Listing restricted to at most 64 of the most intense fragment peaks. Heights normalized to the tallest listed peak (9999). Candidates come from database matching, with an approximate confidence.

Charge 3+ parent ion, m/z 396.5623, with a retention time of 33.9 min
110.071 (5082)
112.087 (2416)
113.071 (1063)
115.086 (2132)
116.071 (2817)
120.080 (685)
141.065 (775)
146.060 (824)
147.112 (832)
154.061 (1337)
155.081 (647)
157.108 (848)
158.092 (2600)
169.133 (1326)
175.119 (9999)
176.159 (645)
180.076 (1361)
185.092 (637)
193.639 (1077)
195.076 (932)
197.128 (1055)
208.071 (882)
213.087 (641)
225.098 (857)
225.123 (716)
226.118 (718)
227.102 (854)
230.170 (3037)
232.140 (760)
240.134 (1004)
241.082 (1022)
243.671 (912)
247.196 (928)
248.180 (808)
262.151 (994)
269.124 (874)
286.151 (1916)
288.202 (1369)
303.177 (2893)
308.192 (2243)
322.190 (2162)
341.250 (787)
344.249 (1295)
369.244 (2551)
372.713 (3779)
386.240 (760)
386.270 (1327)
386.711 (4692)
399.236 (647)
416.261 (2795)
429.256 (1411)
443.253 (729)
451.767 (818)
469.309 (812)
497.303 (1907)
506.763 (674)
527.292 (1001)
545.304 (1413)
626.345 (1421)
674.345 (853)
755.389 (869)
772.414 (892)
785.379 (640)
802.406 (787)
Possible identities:
1. [TMT6plex]-RQEELQR - firm
PTMs: a TMT 6/10/11-plex tag on the N-terminus
Molecular formula: C46[13C]4H87N16[15N]O16
Theoretical neutral mass: 1186.6621 Da
Precursor mass error: +2.5 ppm
Stretches of unproven order: none
Interpreted peaks: y1 (175.119), y2 (303.177), y3 (416.261), y4 (545.304), y5 (674.345), y6 (802.406), b1 (386.270), b1++ (193.639), b3++ (322.190), b4 (772.414), b4++ (386.711), b5++ (443.253), y1-H2O (157.108), y1-NH3 (158.092), y2-NH3 (286.151), y3-NH3 (399.236), y4-H2O (527.292), y6-NH3 (785.379), b2-NH3 (497.303), b3-NH3 (626.345), b4-NH3 (755.389), R-NH3 immonium (112.087), whole tag (230.170)

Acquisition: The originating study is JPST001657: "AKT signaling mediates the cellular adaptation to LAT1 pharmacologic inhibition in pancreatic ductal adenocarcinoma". Species: Homo sapiens. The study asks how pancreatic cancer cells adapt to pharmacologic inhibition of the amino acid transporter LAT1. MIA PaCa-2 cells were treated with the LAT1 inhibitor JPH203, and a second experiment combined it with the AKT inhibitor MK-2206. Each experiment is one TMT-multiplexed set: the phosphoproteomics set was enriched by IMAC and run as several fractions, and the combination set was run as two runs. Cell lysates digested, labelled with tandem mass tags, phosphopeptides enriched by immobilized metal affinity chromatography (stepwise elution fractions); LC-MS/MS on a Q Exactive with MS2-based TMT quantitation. The sample: strain: MIA PaCa-2; material: cells. The peptides come from proteins digested with trypsin. Instrument used: Q Exactive.